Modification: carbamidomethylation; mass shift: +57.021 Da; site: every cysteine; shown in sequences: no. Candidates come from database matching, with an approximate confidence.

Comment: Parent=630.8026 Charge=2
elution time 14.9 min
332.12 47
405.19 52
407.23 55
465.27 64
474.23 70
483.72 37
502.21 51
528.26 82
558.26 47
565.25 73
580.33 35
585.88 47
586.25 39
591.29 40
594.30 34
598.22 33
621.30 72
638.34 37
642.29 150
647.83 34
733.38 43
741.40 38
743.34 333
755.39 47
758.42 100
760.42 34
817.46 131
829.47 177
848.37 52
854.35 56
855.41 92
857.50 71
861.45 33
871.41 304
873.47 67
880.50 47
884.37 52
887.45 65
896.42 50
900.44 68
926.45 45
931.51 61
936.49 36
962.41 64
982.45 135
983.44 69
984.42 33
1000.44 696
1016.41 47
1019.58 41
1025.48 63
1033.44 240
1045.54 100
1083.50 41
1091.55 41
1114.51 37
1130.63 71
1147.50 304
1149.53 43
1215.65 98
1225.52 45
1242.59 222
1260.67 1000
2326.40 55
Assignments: y_4 = 528.26, y_9-H2O(2+) = 565.25, y_5 = 642.29, y_6 = 743.34, y_7 = 871.41, b_7 = 896.42, y_8 = 1000.44, y_9 = 1147.50
Interpretation: LFEQTNYM[Oxidation]AK
Chance of being right: 0.99
Calculated monoisotopic mass: 1259.5856 Da | Share of listed intensity explained: 30% | Neutral mass: 1259.591 Da

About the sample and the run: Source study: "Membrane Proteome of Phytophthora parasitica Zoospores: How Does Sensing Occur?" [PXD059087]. Sample source (organism): Phytophthora nicotianae. Experimental condition: material: zoospore flagella membrane fraction; time: zoospore stage; medium: V8 liquid medium, then 2% water agar for 7 days, zoospores released in water; extract: membrane-enriched (Mem-PER), SDS-PAGE gel band in-gel tryptic digest. Proteins were subjected to digestion with trypsin. Data were collected on timsTOF Pro.